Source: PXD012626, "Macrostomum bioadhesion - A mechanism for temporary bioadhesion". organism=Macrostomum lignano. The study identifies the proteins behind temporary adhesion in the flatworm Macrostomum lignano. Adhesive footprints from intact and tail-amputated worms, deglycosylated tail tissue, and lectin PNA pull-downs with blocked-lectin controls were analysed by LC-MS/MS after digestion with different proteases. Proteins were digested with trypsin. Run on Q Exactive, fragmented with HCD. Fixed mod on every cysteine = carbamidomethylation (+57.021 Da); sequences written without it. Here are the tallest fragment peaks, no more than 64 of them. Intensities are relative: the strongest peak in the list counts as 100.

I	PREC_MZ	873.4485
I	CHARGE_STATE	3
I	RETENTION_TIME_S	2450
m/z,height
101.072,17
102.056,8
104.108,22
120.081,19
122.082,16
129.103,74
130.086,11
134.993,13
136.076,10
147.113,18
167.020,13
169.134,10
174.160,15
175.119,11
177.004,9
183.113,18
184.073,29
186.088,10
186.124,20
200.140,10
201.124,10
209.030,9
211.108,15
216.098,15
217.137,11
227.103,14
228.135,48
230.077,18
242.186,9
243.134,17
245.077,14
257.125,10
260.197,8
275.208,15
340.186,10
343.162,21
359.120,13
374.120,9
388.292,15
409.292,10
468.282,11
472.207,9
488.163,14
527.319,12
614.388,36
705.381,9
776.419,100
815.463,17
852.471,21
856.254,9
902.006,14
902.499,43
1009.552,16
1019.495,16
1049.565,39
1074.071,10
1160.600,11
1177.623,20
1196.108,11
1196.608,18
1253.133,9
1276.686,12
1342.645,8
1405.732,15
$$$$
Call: INDEESQVGKIEVQFSSNPELKK
Estimated probability: 99%
Mods: none
Calculated monoisotopic mass: 2617.3235 Da
Matched intensity: 66%
Bonds covered: 17 of 22
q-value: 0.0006
Measured neutral mass: 2617.324 Da
Residues the ladder does not order: S6-Q7, G9-I11, S17-N18, P19-E20
Fragment matches:
- 101.072: Imm-Q
- 102.056: Imm-E
- 120.081: Imm-F
- 129.103: y1-H2O
- 130.086: y1-NH3
- 147.113: y1
- 186.124: GK internal
- 200.140: a2
- 211.108: b2-NH3
- 216.098: SQ internal
- 227.103: PE internal
- 228.135: b2
- 230.077: ND internal
- 242.186: KI internal
- 243.134: IE internal
- 245.077: DE internal
- 275.208: y2
- 340.186: PEL internal
- 343.162: b3
- 359.120: NDE internal
- 374.120: DEE internal
- 388.292: y3
- 468.282: PELK internal
- 472.207: b4
- 488.163: NDEE internal
- 614.388: y5
- 815.463: y7
- 852.471: y15 2+
- 902.006: y16 2+
- 902.499: y8
- 1009.552: y18 2+
- 1049.565: y9
- 1074.071: y19 2+
- 1160.600: y10-NH3
- 1177.623: y10
- 1196.108: y21 2+
- 1196.608: y21 2+ isotope
- 1253.133: y22 2+
- 1276.686: y11
- 1342.645: b12
- 1405.732: y12